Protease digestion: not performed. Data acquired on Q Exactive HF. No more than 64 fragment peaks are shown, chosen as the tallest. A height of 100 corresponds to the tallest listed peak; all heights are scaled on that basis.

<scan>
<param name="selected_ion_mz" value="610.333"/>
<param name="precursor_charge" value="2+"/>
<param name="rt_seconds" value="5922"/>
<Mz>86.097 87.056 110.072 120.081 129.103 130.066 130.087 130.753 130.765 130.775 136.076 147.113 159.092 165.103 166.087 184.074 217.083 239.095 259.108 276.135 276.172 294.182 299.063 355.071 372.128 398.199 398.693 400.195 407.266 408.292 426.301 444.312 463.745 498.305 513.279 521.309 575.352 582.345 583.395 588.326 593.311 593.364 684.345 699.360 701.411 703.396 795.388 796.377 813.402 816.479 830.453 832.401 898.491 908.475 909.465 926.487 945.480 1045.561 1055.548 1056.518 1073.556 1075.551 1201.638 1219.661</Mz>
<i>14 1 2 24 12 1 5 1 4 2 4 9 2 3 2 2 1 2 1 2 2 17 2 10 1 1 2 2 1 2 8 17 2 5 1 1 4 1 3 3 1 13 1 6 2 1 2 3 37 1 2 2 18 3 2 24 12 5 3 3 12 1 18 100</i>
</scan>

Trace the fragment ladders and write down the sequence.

The precursor is at m/z 610.333, its charge is 2+, and its neutral mass is 1218.651 Da.

y series (read from the C-terminus; start 19.018, water plus a proton):
y1 147.113: +128.095 = K
y2 294.182: +147.069 = F
y3 407.266: +113.084 = L/I
y4 521.309: +114.043 = N
Subtract the last y ion from the whole peptide (MH+): 698.35 = residues not identified by this step

b series, reading in from the N-terminus, initial value a proton (1.007):
b 400.195: +399.188 = residues not identified by this step
b 513.279: +113.084 = L/I
b 699.360: +186.081 = W
b 813.402: +114.042 = N
b 926.487: +113.085 = L/I
b 1073.556: +147.069 = F
From the final b ion to the full peptide (MH+, water subtracted): 128.09 = K

These singly charged ions give only part of the sequence: [399.188 Da]LWNLFK. Read L as L or I.

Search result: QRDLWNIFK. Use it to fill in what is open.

The gap of 399.188 is QRD, calculated 399.187.
Its calculated mass is 1218.651 Da, and the precursor gives 1218.651.

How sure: 99%
Marked peaks: 86.097 = imm. L/I, 87.056 = imm. N, 120.081 = imm. F, 129.103 = y1-H2O, 130.087 = y1-NH3, 147.113 = y1, 159.092 = imm. W, 276.172 = y2-H2O, 294.182 = y2, 398.199 = b6-H2O(2+), 398.693 = b6-NH3(2+), 400.195 = b3, 407.266 = y3, 463.745 = b7(2+), 513.279 = b4, 521.309 = y4, 699.360 = b5, 795.388 = b6-H2O, 796.377 = b6-NH3, 813.402 = b6, 898.491 = a7, 908.475 = b7-H2O, 909.465 = b7-NH3, 926.487 = b7, 1045.561 = a8, 1055.548 = b8-H2O, 1073.556 = b8, 1219.661 = p